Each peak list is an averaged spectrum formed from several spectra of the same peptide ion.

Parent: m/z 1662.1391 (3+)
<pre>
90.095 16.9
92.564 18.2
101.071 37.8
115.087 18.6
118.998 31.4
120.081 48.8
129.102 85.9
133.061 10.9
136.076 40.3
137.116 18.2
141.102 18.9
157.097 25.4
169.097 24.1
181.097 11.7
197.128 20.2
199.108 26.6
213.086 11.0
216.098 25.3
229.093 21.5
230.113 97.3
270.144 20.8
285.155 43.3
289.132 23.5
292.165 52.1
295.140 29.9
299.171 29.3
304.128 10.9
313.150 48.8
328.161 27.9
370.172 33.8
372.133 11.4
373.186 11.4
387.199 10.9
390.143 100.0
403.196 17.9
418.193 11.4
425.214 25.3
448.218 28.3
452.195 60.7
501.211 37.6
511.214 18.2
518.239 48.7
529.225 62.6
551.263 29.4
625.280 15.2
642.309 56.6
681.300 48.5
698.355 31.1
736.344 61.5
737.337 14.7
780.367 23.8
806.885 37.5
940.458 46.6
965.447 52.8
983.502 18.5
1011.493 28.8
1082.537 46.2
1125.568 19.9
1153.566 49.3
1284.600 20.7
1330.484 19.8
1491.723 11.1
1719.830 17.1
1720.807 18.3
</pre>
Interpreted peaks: 101.071 = a2 | 120.081 = Imm-F | 133.061 = y1 | 136.076 = Imm-Y | 213.086 = y2-NH3 | 229.093 = internal GGN | 230.113 = y2 | 285.155 = internal GQV | 295.140 = internal PSQ-H2O | 299.171 = internal IGQ | 313.150 = internal PSQ | 328.161 = internal GGNV | 370.172 = internal PSQG | 372.133 = y3-H2O | 390.143 = y3 | 448.218 = internal GQVY | 452.195 = internal YKC[+57.0215] | 501.211 = y4-NH3 | 518.239 = y4 | 529.225 = internal PTDSQ | 551.263 = internal VYKC[+57.0215] | 642.309 = internal PTDSQI | 681.300 = y5 | 698.355 = b7 | 780.367 = y6 | 940.458 = b9 | 965.447 = y8 | 983.502 = a10 | 1011.493 = b10 | 1082.537 = b11 | 1125.568 = a12 | 1153.566 = b12 | 1284.600 = b13 | 1719.830 = y15 | 1720.807 = y15 iso1
Top candidate: GAANDLRNQAAAMGGNVIYGISSPSQGMLSSFVPTDSQIIGQVYKC[+57.0215]PN
How sure: 0.90
Runners-up: n/a
Chemical formula: C213H339N61O71S3; Theoretical neutral mass: 4983.3954 Da; Bonds covered: 14 of 47

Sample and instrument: Derived from Escherichia coli. Which fragmentation method? HCD.